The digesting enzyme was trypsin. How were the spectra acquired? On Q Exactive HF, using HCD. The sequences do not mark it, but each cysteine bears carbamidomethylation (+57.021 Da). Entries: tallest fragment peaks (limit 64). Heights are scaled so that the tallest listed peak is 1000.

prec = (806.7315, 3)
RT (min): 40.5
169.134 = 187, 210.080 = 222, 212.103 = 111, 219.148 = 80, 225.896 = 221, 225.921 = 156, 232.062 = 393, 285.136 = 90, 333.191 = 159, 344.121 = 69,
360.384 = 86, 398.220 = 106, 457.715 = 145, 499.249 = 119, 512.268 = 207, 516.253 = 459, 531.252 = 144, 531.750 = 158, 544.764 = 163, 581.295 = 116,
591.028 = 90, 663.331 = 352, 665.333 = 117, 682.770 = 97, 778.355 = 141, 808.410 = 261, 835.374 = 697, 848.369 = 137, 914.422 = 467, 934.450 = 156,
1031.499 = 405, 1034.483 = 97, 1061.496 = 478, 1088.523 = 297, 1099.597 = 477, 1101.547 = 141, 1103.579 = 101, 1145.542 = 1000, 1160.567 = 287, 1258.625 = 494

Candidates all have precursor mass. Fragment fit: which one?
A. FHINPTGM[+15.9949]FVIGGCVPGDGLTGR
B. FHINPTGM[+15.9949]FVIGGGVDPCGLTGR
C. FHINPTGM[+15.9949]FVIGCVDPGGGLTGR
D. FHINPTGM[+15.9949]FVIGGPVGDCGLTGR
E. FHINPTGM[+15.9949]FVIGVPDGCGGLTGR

Result: D, FHINPTGM[+15.9949]FVIGGPVGDCGLTGR. Tally of matched b and y ions: 15 for A, 16 for B, 13 for C, 19 for D and 13 for E.

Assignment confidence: high, 99%
Fragment annotation: 212.103: internal NP | 285.136: b2 | 333.191: y3 | 398.220: b3 | 457.715: b8++ | 512.268: b4 | 516.253: y10++ | 531.252: b9++ | 531.750: b9++ iso1 | 544.764: y11++ | 663.331: y6 | 778.355: y7 | 835.374: y8 | 914.422: b8 | 934.450: y9 | 1031.499: y10 | 1034.483: b20-H2O++ | 1061.496: b9 | 1088.523: y11 | 1145.542: y12 | 1160.567: b10 | 1258.625: y13